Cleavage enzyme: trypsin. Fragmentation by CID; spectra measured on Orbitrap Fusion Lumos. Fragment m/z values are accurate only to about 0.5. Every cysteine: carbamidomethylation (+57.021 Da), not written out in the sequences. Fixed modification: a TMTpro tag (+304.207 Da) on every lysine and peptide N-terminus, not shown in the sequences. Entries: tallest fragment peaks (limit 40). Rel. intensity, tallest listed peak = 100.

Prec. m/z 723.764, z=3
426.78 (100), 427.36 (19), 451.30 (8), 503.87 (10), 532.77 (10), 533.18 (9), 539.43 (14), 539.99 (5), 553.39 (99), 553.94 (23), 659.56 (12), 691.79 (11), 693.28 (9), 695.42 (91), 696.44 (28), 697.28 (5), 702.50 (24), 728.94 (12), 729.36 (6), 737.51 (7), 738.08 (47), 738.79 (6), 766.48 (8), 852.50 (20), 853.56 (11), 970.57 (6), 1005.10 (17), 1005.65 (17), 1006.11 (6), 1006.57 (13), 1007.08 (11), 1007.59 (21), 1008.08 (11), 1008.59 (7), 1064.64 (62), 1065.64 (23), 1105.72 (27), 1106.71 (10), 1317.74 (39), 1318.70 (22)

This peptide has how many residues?
The peptide has 12 residues.

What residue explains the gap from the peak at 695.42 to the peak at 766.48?
The gap comes to 71.06. The residue that fits is alanine (A), residue mass 71.04.

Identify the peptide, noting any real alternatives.
KDPGVPNSAPFK
Match confidence: 0.99

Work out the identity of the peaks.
[(426.78, "b_2^2"), (451.30, "y_1"), (503.87, "b_4^2"), (532.77, "y_7^2"), (553.39, "b_5^2"), (659.56, "y_10^2"), (695.42, "y_3"), (696.44, "y_3+i"), (702.50, "b_8^2"), (728.94, "b_9-H2O^2"), (737.51, "b_1"), (738.08, "b_9^2"), (766.48, "y_4"), (852.50, "b_2"), (853.56, "y_5"), (1064.64, "y_7"), (1065.64, "y_7+i"), (1105.72, "b_5"), (1106.71, "b_5+i"), (1317.74, "y_10"), (1318.70, "y_10+i")]

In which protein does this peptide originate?
Guanine nucleotide-binding protein-like 3 (GNL3, Q9BVP2), residues 46 to 57.

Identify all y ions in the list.
y1, y3, y4, y5, y7 and y10.

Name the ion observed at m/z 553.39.
The peak at m/z 553.39 is b_5^2: the first 5 residues (KDPGV), charge 2+.

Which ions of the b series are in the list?
b1, b2, b4, b5, b8 and b9.